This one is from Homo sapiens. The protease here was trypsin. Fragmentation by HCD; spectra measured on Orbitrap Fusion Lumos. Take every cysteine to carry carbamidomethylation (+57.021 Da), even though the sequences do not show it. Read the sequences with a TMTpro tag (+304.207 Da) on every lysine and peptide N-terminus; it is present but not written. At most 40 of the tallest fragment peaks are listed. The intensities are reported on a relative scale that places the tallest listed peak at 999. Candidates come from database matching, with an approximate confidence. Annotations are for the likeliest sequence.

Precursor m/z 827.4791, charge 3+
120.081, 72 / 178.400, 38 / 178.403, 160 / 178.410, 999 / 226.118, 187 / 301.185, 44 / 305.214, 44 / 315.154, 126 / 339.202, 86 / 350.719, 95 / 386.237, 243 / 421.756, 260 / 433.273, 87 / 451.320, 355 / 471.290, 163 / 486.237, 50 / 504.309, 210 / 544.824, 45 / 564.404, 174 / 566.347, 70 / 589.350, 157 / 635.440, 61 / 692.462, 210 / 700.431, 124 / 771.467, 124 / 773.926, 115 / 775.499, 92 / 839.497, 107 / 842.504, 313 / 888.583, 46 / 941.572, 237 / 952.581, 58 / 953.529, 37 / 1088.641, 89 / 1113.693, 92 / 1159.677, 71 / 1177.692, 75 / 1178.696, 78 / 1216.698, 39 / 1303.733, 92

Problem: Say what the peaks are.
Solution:
ion	m/z
y1+ +K	451.320
y2+ +I	564.404
y3+ +A	635.440
y4+ +G	692.462
y5+ +M[+15.9949]	839.497
y6+ +L	952.581
y8+ +PQ	1177.692
y8++	589.350
b1+ +Q	433.273
b2+ +A	504.309
b4+ +PV	700.431
b5+ +A	771.467
b6+ +A	842.504
b7+ +V	941.572
b8+ +F	1088.641
b9+ +A	1159.677
b10+ +G	1216.698
b11+ +S	1303.733
y5-CH4SO+	775.499
y6-CH4SO+	888.583
y8-CH4SO+	1113.693
internal PQ	226.118
internal PQL	339.202
internal PQLM[+15.9949]	486.237
imm F	120.081
intact tag	305.214
y8+ isotope	1178.696

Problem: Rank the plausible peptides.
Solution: {"QAPVAAVFAGSPQLM[+15.9949]GAIK": "99%"}

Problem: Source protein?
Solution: Probable C-mannosyltransferase DPY19L4 (DPY19L4, Q7Z388), residues 574 to 592.